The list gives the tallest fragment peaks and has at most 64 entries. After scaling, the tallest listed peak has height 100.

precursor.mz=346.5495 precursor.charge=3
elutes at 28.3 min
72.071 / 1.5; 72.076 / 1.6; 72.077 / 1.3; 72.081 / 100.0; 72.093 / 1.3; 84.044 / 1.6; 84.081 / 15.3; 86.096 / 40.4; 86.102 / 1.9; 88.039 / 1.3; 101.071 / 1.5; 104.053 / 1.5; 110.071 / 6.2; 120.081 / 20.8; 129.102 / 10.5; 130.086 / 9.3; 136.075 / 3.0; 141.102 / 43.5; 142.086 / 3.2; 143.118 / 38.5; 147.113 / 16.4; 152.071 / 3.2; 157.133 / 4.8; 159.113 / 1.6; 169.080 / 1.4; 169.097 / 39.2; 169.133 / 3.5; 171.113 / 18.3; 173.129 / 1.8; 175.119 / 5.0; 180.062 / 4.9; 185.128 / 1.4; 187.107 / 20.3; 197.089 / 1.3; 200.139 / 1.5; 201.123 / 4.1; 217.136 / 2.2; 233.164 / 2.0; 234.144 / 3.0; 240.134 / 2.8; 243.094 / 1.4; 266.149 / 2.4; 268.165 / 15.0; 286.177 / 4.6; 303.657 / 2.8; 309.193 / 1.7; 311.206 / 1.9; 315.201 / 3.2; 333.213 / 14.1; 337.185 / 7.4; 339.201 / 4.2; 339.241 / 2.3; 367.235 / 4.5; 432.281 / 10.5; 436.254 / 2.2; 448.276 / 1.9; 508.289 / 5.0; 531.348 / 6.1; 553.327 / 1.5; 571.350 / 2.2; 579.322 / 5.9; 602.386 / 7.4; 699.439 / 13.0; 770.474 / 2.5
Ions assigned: 147.113 -> y1 +K | 333.213 -> y2 +K[Carboxymethyl] | 432.281 -> y3 +V | 531.348 -> y4 +V | 602.386 -> y5 +A | 699.439 -> y6 +P | 770.474 -> y7 +A | 171.113 -> b2 +VA | 268.165 -> b3 +P | 339.201 -> b4 +A | 436.254 -> b5 +P | 129.102 -> y1-H2O | 130.086 -> y1-NH3 | 315.201 -> y2-H2O | 143.118 -> a2 | 311.206 -> a4 | 141.102 -> internal-AP-CO | 169.097 -> internal-AP | 240.134 -> internal-APA | 266.149 -> internal-PAP | 286.177 -> internal-VK[Carboxymethyl] | 337.185 -> internal-APAP | 367.235 -> internal-PAVV | 72.081 -> imm(V) | 84.081 -> imm(K-NH3)
Ranking:
1. VAPAPAVVK[Carboxymethyl]K, probability 0.75
Precursor neutral mass: 1036.627 Da

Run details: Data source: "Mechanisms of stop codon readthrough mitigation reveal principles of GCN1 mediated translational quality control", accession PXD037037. Species listed for the study: Caenorhabditis elegans and Homo sapiens. The protease used was trypsin. Instrument: Q Exactive HF (fragmentation by HCD).